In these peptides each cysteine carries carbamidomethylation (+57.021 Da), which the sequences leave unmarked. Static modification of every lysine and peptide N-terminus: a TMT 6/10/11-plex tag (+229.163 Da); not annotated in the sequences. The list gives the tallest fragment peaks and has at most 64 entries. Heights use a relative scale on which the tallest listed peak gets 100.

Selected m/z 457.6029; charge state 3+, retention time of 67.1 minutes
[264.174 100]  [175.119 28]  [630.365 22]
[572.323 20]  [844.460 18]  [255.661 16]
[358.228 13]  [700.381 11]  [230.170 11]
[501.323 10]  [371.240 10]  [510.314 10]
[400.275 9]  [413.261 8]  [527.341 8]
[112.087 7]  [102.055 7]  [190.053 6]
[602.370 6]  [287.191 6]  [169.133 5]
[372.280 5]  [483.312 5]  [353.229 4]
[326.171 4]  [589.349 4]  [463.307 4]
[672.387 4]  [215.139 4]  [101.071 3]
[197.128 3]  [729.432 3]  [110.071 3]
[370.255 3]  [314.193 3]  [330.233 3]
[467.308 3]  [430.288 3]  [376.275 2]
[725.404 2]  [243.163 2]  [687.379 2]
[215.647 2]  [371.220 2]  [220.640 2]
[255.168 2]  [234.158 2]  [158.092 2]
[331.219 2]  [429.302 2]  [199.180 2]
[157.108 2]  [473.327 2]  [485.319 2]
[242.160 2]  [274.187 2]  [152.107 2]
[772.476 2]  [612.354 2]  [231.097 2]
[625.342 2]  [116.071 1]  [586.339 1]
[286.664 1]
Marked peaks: 175.119: y1, 331.219: y2, 430.288: y3, 215.647: y3++, 527.341: y4, 264.174: y4++, 371.220: y6++, 287.191: b1, 400.275: b2, 501.323: b3, 630.365: b4, 729.432: b5, 844.460: b6, 157.108: y1-H2O, 158.092: y1-NH3, 314.193: y2-NH3, 413.261: y3-NH3, 510.314: y4-NH3, 255.661: y4-NH3++, 625.342: y5-NH3, 483.312: b3-H2O, 612.354: b4-H2O, 372.280: a2, 473.327: a3, 602.370: a4, 169.133: int. PV-CO, 197.128: int. PV, 215.139: int. LT, 231.097: int. TE, 353.229: int. PVR, 102.055: immonium E, 112.087: immonium R-NH3, 230.170: tag ion
Candidates, best first:
  GLTEVDPVRR | near certain, 99%
Calculated monoisotopic mass: 1369.7881 Da | Precursor error: -0.9 ppm | Explained intensity: 72% | Bond coverage: 9 of 9 | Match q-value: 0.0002 | Precursor neutral mass: 1369.787 Da | Residues the ladder does not order: none

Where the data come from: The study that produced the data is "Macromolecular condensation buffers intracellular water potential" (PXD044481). The sample was taken from Mus musculus. Recorded for this sample: material: primary lung fibroblasts; tmt channels: control, hypoosmotic, hyperosmotic, low temperature, high temperature (duplicates) mixed in one run. Digestion enzyme: trypsin. Instrument: Q Exactive, HCD.